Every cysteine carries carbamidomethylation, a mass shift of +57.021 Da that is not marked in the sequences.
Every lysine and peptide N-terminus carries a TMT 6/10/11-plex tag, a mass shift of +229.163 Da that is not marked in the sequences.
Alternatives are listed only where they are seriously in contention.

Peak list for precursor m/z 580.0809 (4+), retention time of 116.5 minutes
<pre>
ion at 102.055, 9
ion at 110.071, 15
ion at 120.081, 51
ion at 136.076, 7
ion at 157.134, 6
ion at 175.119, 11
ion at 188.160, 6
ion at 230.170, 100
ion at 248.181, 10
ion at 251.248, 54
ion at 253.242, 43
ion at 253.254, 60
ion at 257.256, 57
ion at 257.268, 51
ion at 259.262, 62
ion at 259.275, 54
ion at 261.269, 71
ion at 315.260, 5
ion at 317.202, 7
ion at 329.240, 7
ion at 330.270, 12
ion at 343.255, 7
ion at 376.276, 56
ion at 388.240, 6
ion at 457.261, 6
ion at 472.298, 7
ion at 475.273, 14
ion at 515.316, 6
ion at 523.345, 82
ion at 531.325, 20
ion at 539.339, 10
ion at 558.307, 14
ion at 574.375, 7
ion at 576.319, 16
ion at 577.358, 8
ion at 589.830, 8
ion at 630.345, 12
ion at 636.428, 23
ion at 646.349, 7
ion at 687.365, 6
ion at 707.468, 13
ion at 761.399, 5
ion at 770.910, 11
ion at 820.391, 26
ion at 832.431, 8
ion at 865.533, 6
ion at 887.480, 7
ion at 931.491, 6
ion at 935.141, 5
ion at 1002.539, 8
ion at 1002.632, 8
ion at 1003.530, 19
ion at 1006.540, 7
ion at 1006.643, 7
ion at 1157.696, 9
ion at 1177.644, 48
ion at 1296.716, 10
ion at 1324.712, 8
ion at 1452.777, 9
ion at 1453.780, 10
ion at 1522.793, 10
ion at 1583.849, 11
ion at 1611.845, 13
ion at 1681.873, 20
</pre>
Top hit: SASTEDKFQSAAIFK
Confidence: confident
PTMs: only the fixed ones
Calculated mass: 2316.2934 Da
Precursor mass error: +0.5 ppm
Matched intensity: 43%
Bond coverage: 12 of 14
Taxon: Mytilus galloprovincialis
Neutral mass: 2316.294 Da
Peak assignments: 102.06: imm E, 120.08: imm F, 230.17: cleaved tag, 317.20: b1, 376.28: y1, 388.24: b2, 457.26: b3-H2O, 475.27: b3, 523.35: y2, 558.31: b4-H2O, 576.32: b4, 636.43: y3, 707.47: y4, 761.40: b10-H2O^2, 820.39: b6, 832.43: b12-H2O^2, 865.53: y6, 1177.64: b7, 1296.72: a8, 1324.71: b8, 1452.78: b9, 1453.78: b9 13C, 1522.79: b10-NH3, 1681.87: b12

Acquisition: Species of origin: Mytilus galloprovincialis. Sample conditions: material: oocytes; multiplexed conditions: seawater control, DMSO 1.5 M, ethylene glycol 1.5 M, each cryoprotectant with flash freezing or monitored slow freezing; fraction: 6. The enzyme used for digestion was trypsin. Spectra were acquired on LTQ Orbitrap Elite.